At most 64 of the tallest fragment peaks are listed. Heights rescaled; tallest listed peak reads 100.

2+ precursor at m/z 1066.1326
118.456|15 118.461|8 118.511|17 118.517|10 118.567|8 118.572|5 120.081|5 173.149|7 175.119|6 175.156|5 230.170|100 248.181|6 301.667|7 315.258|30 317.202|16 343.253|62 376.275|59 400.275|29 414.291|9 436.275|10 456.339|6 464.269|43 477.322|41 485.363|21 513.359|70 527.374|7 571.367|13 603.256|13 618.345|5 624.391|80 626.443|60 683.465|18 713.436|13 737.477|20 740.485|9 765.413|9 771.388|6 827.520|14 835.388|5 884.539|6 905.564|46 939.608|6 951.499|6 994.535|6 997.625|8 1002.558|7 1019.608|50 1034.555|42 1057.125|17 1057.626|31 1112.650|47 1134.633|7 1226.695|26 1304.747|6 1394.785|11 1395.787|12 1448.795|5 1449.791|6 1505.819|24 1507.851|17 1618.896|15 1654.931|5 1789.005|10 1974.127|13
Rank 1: (tmt)-IGIIGGSGLDNPAIFTK(tmt) (99%)
Modifications: a TMT 6/10/11-plex tag on the N-terminus and a TMT 6/10/11-plex tag on K17
Calculated monoisotopic mass: 2130.2454 Da
Intensity explained: 73%
Precursor neutral mass: 2130.251 Da
Peak annotations: 376.28 y1, 477.32 y2, 624.39 y3, 737.48 y4, 905.56 y6, 1019.61 y7, 1134.63 y8, 1304.75 y10, 1448.80 y12, 1505.82 y13, 1618.90 y14, 1789.01 y16, 343.25 b1, 400.28 b2, 513.36 b3, 626.44 b4, 683.47 b5, 740.49 b6, 827.52 b7, 884.54 b8, 997.63 b9, 1112.65 b10, 1226.70 b11, 1394.79 b13, 1654.93 b15, 315.26 a1, 485.36 a3, 1057.13 p-H2O++, 120.08 immonium F, 230.17 intact tag, 1057.63 p-H2O++ M+1, 1395.79 b13 M+1, 1449.79 y12 M+1

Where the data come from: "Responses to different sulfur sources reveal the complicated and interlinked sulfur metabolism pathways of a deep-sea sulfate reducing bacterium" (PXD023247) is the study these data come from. Species of origin: Oceanidesulfovibrio marinus. Conditions of this sample: run type: fraction series; strain: CS1; material: cells. Digestion protease: trypsin. The spectra come from Q Exactive Plus, and fragmentation was by HCD.